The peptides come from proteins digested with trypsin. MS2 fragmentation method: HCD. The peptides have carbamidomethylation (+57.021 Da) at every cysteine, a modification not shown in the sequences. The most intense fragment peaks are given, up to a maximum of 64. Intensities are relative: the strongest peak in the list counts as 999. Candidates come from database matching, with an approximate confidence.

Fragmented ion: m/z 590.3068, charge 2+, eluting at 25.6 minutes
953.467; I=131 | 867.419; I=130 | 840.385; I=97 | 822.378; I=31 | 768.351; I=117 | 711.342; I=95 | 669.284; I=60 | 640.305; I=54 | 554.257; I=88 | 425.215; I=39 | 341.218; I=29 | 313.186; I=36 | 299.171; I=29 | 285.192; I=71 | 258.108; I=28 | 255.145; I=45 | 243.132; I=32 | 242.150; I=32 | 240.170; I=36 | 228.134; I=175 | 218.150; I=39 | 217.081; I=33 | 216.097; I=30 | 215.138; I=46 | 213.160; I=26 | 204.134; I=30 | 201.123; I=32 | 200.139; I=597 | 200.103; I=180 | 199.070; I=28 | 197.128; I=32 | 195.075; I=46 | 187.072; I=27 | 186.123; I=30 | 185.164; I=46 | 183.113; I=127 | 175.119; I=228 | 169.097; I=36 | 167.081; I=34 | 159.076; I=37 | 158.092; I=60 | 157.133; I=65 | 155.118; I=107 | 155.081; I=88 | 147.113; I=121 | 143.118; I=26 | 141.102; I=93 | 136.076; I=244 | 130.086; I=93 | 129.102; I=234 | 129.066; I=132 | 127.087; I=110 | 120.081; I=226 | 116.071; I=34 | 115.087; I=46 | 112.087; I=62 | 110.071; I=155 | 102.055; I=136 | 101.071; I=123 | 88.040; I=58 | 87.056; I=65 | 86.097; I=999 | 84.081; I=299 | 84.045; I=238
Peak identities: 175.119 (y1) | 425.215 (y3) | 554.257 (y4) | 669.284 (y5) | 768.351 (y6) | 867.419 (y7) | 129.066 (b2) | 200.103 (b3) | 313.186 (b4) | 158.092 (y1-NH3) | 101.071 (a2) | 285.192 (a4) | 242.150 (internal GAI) | 84.045 (immonium E-H2O) | 86.097 (immonium L/I) | 88.040 (immonium D) | 102.055 (immonium E) | 112.087 (immonium R-NH3) | 136.076 (immonium Y)
Suggested sequence: AGAIVVDEYSR (99%)
Calculated mass: 1178.5932 Da
Error: +5.0 ppm
Neutral mass: 1178.599 Da
Probable second peptide in the scan: NILEASYNTR (2+), giving 228.134 (b2) | 341.218 (b3) | 640.305 (y5) | 711.342 (y6) | 840.385 (y7) | 953.467 (y8)